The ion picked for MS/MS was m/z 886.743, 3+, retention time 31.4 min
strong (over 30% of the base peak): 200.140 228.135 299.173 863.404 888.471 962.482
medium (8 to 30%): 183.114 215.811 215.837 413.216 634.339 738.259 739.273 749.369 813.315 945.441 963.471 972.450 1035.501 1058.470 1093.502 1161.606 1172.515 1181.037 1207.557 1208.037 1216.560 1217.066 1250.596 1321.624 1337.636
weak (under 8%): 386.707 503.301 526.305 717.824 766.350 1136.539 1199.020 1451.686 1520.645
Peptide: NLANLNHSGNTNSNNMVNDMNNKK
Confidence: confident, 99%
Modifications: none; Elemental formula: C104H172N38O40S2; Intensity explained: 67%; Bond coverage: 15 of 23; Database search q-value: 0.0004; Source protein: RNA-binding protein, putative (PF3D7_1110400, Q8IIQ7); Location: 628-651; Taxon: Plasmodium falciparum
Peaks accounted for: 200.140 a2 | 228.135 b2 | 863.404 y7 | 962.482 y8 | 299.173 b3 | 1207.557 y10 | 1093.502 y9 | 634.339 y5 | 749.369 y6 | 1321.624 y11 | 1058.470 y19-NH3(2+) | 413.216 b4 | 1250.596 b12 | 1337.636 b13 | 1035.501 b10 | 945.441 y8-NH3 | 1451.686 b14 | 717.824 b14-NH3(2+) | 1136.539 b11 | 503.301 y4 | 526.305 b5

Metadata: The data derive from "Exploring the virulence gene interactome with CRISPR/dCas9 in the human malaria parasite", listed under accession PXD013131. Origin (species): Plasmodium falciparum 3D7. Sample details: strain: 3D7. Proteolytic enzyme: trypsin. The measurements used Q Exactive HF-X as the mass spectrometer and HCD for fragmentation.